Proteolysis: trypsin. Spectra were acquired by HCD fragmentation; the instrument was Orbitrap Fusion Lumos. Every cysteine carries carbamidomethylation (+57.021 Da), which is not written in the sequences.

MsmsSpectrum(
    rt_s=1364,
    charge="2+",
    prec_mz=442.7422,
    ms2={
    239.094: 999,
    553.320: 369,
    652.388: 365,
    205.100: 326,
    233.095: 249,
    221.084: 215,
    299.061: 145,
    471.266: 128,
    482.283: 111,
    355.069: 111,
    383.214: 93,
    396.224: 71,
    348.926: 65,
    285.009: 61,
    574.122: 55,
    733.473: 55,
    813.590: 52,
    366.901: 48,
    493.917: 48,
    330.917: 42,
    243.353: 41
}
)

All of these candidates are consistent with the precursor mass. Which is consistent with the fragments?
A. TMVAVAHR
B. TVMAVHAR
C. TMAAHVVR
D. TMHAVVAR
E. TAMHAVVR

Candidate A.

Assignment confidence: 99%
Fragment matches: y3 = 383.214 | y4 = 482.283 | y5 = 553.320 | y6 = 652.388 | b2 = 233.095 | a2 = 205.100